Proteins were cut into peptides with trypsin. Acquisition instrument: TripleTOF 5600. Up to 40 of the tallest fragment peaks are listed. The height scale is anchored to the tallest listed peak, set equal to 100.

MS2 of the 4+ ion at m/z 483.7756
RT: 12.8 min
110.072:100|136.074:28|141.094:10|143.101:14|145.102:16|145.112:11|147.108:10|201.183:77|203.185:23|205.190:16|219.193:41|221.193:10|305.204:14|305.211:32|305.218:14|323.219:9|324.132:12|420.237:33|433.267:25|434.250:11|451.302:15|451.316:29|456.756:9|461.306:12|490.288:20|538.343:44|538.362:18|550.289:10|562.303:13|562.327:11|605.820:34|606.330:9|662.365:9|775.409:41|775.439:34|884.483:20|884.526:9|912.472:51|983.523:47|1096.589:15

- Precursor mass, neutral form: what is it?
  1931.073 Da, the result of (m/z minus 1.00728) times 4.

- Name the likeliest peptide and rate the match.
  (itraq8)-QGVADHAINLASK(itraq8) - very strong

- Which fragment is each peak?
  110.072 is immonium H; 912.472 is b6; 983.523 is b7; 538.343 is y2; 775.409 is b5; 605.820 is b9²⁺; 305.211 is cleaved tag; 451.316 is y1; 433.267 is b1; 490.288 is b2; 884.483 is a6; 1096.589 is b8; 662.365 is b10²⁺

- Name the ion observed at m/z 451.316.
  The m/z 451.316 peak is y1, meaning the last residue (K), charge 1+.

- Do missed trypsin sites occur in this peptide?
  None were missed.